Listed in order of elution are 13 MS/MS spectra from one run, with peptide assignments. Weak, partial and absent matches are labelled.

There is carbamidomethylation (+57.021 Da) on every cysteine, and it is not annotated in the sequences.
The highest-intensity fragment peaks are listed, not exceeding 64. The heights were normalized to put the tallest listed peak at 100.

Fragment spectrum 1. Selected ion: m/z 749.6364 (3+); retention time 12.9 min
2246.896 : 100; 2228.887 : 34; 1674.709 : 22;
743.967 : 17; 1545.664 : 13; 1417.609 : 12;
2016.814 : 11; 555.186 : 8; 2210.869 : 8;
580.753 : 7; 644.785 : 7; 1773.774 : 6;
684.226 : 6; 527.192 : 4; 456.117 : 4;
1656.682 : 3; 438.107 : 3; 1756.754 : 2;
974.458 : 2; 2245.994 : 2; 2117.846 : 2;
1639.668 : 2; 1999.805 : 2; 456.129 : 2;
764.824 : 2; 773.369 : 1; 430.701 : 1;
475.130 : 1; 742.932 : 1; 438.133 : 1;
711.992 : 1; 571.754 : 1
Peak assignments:
430.70: y7(2+)
580.75: y10(2+)
644.79: y11(2+)
1417.61: y12
1545.66: y13
1674.71: y14
1773.77: y15
2016.81: y16
2117.85: y17
571.75: y10-H2O(2+)
764.82: y13-NH3(2+)
1656.68: y14-H2O
1756.75: y15-NH3
456.12: b3-H2O
555.19: b4-H2O
684.23: b5-H2O
743.97: prec-NH3(3+)
2246.90: prec
Ranking:
* ETY(ph)VEQEQGENANDRNDR | 80%
* ET(ph)YVEQEQGENANDRNDR | 20%
The site of the modification is ambiguous.

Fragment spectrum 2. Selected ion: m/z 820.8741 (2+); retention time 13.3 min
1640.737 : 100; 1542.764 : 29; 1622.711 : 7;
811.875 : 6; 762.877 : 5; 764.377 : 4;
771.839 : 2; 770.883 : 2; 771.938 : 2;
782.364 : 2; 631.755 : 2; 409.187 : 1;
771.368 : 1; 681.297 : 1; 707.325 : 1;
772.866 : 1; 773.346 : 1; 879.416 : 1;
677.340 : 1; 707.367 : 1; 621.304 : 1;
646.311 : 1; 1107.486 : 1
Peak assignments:
621.30: y6
1107.49: b10
707.37: y14-H3PO4(2+)
811.88: prec-H2O(2+)
1640.74: prec
Ranking:
* EAAS(ph)QRPLSSSASNR | 30%
* EAASQRPLS(ph)SSASNR | 20%
The site of the modification is ambiguous.

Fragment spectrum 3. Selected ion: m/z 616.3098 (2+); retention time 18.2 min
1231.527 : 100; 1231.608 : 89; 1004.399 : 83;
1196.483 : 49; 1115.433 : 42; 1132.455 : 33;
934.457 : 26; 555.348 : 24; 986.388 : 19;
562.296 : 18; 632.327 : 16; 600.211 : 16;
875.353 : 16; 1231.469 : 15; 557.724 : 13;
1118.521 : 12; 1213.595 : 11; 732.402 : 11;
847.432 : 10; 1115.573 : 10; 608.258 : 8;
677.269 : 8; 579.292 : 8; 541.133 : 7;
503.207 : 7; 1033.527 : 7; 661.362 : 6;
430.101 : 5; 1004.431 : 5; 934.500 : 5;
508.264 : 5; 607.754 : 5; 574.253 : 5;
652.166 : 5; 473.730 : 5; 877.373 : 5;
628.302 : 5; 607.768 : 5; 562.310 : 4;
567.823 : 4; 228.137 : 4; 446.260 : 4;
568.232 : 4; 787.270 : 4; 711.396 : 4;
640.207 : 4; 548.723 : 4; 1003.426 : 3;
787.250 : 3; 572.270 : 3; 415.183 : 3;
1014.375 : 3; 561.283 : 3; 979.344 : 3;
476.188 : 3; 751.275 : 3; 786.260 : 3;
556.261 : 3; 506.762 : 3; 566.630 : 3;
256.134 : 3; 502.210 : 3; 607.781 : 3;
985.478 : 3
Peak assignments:
555.35: y5
473.73: y8(2+)
1118.52: y10
677.27: b6
711.40: y7-H3PO4
579.29: b6-H3PO4
1231.61: prec
Ranking:
* ITAHS(ph)SPPLTK | 45%
* IT(ph)AHSSPPLTK | 35%
* ITAHSS(ph)PPLTK | 10%
The site of the modification is ambiguous.

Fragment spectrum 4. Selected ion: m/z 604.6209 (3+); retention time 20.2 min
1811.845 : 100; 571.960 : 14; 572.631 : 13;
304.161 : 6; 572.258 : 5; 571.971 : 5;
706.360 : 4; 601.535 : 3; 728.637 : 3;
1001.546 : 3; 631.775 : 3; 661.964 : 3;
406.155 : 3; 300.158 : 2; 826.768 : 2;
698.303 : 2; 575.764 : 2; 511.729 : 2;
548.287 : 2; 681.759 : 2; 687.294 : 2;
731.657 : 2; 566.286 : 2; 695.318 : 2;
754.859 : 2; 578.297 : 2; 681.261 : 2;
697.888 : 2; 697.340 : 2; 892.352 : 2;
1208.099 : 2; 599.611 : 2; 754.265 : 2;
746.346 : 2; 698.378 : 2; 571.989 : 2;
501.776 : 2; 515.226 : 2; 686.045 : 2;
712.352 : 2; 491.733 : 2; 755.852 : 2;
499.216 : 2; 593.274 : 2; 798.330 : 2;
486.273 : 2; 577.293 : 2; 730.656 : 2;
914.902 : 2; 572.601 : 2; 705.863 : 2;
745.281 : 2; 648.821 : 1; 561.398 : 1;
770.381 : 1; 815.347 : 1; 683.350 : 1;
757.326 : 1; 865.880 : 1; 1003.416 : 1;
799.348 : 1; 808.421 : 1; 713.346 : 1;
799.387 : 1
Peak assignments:
304.16: y2
1001.55: y8
406.16: b6(2+)
648.82: b10(2+)
697.34: b11(2+)
754.86: b12(2+)
499.22: y4-NH3
713.35: b6-H3PO4
575.76: b9-H2O(2+)
705.86: b12-H3PO4(2+)
746.35: b12-NH3(2+)
770.38: b13-H3PO4(2+)
571.96: prec-H3PO4(3+)
1811.85: prec
Ranking:
* DRESRS(ph)PFLKPDER | 70%
* DRES(ph)RSPFLKPDER | 20%
The site of the modification is ambiguous.

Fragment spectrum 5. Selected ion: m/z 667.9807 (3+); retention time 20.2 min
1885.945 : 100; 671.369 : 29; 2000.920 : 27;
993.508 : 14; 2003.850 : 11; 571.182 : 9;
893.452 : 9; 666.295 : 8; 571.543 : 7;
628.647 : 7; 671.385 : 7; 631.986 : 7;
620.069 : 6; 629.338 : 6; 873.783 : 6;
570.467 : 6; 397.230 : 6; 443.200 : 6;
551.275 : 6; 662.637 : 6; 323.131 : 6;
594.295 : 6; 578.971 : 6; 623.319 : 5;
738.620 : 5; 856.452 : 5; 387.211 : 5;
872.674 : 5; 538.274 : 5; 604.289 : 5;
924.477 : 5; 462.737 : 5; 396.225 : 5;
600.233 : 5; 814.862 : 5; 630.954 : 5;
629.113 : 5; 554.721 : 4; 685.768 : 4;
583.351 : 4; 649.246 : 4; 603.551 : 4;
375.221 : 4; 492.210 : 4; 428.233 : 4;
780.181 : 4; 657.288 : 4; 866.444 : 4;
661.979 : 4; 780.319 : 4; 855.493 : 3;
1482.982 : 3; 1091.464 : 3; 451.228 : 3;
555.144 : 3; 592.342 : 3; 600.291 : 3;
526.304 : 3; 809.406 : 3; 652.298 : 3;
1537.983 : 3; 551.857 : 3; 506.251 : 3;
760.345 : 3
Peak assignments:
375.22: y3
671.37: y7
428.23: y9(2+)
893.45: b8
666.30: b12(2+)
924.48: y10-H3PO4
462.74: y10-H3PO4(2+)
1091.46: y11-H2O
506.25: y11-H3PO4(2+)
657.29: b12-H2O(2+)
661.98: prec-H2O(3+)
Ranking:
* VRQPEGPESS(ph)PSPAGAVEK | 80%
* VRQPEGPESSPS(ph)PAGAVEK | 10%
The site of the modification is ambiguous.

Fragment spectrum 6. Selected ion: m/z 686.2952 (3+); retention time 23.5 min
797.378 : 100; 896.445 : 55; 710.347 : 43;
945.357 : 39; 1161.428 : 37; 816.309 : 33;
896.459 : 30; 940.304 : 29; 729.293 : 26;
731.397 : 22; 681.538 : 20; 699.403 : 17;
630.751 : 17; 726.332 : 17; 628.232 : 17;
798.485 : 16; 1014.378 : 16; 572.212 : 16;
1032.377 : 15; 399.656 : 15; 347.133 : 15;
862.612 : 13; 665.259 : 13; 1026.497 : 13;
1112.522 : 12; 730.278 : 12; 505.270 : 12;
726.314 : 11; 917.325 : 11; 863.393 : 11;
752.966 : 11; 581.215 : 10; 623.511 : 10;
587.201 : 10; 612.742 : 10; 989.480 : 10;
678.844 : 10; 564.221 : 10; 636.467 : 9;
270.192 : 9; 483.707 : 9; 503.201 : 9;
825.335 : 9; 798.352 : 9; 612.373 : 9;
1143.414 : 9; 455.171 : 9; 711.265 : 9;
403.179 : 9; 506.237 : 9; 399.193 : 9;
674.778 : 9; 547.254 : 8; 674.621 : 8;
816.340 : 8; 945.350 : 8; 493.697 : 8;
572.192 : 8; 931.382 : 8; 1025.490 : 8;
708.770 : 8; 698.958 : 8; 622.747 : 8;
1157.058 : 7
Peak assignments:
710.35: y6
797.38: y7
399.19: y7(2+)
896.45: y8
1025.49: y9
1112.52: y10
628.23: b6
816.31: b8
945.36: b9
1032.38: b10
1161.43: b11
581.22: b11(2+)
630.75: b12(2+)
506.24: y4-H2O
612.37: y6-H3PO4
699.40: y7-H3PO4
711.27: b7-H2O
399.66: b8-H2O(2+)
1014.38: b10-H2O
1143.41: b11-H2O
572.21: b11-H2O(2+)
665.26: b13-H2O(2+)
708.77: b14-H2O(2+)
403.18: int SEVS
Ranking:
* NHSDSSTSESEVSSVS(ph)PLK | 90%

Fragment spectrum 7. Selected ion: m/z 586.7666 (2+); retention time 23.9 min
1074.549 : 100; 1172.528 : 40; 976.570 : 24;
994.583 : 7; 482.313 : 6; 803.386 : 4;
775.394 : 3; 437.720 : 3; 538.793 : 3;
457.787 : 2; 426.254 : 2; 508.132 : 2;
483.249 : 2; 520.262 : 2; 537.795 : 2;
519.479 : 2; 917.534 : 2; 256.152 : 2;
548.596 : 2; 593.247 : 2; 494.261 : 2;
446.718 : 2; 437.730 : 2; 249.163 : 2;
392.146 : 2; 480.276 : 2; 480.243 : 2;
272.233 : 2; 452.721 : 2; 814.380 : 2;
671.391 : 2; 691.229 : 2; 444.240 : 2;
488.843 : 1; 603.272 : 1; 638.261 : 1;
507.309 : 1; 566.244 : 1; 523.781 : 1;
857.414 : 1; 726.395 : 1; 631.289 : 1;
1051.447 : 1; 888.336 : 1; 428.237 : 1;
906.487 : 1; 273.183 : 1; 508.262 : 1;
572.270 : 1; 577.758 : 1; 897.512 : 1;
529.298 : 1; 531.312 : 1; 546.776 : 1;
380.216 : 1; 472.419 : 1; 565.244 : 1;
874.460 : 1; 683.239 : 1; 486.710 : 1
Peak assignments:
482.31: y4
486.71: y7(2+)
691.23: b5
631.29: y5-H2O
437.72: y7-H3PO4(2+)
494.26: y8-H3PO4(2+)
426.25: b4-H3PO4
593.25: b5-H3PO4
803.39: b7-H3PO4
577.76: prec-H2O(2+)
1172.53: prec
Ranking:
* SLS(ph)RS(ph)PLPR | 90%

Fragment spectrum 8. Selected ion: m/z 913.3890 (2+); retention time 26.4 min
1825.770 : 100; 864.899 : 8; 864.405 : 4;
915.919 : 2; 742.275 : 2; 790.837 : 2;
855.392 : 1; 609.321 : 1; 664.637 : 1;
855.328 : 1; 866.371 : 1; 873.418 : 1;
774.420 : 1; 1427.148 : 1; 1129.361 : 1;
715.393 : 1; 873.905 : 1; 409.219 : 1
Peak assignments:
609.32: y5
742.28: b6
864.41: prec-H3PO4(2+)
1825.77: prec
Ranking:
* TRTS(ph)SEASMDAAYLDK | 20%
* TRTSS(ph)EASMDAAYLDK | 15%
* TRT(ph)SSEASMDAAYLDK | 10%
* T(ph)RTSSEASMDAAYLDK | 10%
The site of the modification is ambiguous.

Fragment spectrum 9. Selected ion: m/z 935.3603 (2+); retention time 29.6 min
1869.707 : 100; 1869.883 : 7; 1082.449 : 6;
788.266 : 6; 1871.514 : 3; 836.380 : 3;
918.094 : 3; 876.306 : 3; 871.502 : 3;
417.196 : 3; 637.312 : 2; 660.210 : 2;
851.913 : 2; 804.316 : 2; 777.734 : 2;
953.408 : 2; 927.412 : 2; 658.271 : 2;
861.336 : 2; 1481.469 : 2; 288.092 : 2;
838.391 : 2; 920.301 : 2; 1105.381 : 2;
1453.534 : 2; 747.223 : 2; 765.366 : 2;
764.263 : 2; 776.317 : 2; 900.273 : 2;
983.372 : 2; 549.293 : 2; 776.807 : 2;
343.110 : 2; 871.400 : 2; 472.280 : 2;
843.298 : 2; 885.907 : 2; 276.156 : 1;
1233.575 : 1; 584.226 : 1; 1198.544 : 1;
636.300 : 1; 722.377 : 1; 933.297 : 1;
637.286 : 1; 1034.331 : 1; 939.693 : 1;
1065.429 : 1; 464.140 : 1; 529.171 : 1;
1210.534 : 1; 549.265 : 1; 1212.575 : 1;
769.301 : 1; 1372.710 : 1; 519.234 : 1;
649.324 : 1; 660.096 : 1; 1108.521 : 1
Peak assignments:
276.16: y2
549.27: y4
636.30: y5
836.38: y7
1082.45: y9
1453.53: y11
776.81: y12(2+)
660.21: b5
788.27: b6
1034.33: b8
1105.38: b9
1481.47: b12
1065.43: y9-NH3
861.34: y14-NH3(2+)
1869.71: prec
Ranking:
* MGEVY(ph)QMDAESCIEK | 99%

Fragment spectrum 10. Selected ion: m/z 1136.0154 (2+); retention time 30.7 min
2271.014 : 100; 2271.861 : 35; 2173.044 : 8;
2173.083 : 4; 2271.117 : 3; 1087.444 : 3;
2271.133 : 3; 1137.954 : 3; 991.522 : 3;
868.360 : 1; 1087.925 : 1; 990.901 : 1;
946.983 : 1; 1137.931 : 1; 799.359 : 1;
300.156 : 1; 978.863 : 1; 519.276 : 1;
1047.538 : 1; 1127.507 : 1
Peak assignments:
991.52: b12-H3PO4
1127.51: prec-NH3(2+)
2271.01: prec
Ranking:
* S(ph)PSGGAAGPLLTPSQSLDGS(ph)RR | 20%
* S(ph)PSGGAAGPLLTPSQS(ph)LDGSRR | 10%
* S(ph)PSGGAAGPLLTPS(ph)QSLDGSRR | 10%
The site of the modification is ambiguous.

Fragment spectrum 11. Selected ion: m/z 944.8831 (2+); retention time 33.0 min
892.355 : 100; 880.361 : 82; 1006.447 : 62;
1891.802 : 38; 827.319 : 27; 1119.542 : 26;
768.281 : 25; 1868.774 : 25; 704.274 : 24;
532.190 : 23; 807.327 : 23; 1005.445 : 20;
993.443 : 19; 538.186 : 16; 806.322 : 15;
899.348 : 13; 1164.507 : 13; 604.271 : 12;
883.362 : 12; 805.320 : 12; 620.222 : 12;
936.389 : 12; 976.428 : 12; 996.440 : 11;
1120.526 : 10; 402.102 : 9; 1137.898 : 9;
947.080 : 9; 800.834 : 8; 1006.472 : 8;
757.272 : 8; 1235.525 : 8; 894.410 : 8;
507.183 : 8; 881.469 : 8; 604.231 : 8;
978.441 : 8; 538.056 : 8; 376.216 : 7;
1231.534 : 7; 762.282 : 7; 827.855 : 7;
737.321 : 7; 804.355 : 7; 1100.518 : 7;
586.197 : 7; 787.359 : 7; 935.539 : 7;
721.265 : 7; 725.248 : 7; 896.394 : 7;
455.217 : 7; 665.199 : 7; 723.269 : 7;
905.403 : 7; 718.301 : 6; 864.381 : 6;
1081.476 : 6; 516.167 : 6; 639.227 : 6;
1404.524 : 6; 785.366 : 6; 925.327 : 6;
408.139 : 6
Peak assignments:
376.22: y4
1404.52: y11
899.35: b7
757.27: b11(2+)
762.28: y12-H2O(2+)
892.36: y14-H2O(2+)
827.32: b13-H2O(2+)
Ranking:
* SFLHGNY(ph)EELY(ph)SAAK | 35%
* S(ph)FLHGNYEELY(ph)SAAK | 15%
* S(ph)FLHGNY(ph)EELYSAAK | 5%
The site of the modification is ambiguous.

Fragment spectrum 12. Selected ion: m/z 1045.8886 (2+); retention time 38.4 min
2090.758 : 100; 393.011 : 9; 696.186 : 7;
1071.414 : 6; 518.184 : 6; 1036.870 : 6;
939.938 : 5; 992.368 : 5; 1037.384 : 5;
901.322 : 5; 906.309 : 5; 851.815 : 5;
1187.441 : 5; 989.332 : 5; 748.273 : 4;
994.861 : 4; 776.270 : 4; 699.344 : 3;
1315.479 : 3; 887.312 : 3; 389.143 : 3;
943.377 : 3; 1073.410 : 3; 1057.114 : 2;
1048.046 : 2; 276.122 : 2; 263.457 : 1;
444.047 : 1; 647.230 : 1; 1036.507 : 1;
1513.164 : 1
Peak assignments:
699.34: y5
1071.41: y7
1315.48: y9
851.82: y12(2+)
389.14: b3
518.18: b4
647.23: b5
776.27: b6
887.31: b7-H2O
748.27: a6
1036.87: prec-H2O(2+)
2090.76: prec
Ranking:
* SWDEEEEDEY(ph)DYFVR | 85%

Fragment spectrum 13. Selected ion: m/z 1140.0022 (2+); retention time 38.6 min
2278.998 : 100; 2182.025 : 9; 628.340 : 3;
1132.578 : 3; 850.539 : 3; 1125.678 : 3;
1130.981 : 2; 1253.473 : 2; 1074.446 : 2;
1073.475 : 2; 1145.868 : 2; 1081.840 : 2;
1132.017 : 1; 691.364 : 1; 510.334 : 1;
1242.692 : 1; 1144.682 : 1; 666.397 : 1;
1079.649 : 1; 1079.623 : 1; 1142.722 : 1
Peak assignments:
666.40: y5
850.54: y7
1079.62: y9
1242.69: y10
1130.98: prec-H2O(2+)
2279.00: prec
Ranking:
* S(ph)SSSGSDDYAYTQALLLHQR | 15%
* SSSSGS(ph)DDYAYTQALLLHQR | 10%
* SSSSGSDDY(ph)AYTQALLLHQR | 10%
* SS(ph)SSGSDDYAYTQALLLHQR | 10%
The site of the modification is ambiguous.

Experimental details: The sample was taken from Homo sapiens. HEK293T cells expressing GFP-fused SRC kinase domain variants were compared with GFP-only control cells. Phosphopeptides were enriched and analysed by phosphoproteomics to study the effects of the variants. Sample conditions: strain: HEK293T; material: cell lysate; extract: TiO2 phosphopeptide enrichment. The protease used was trypsin.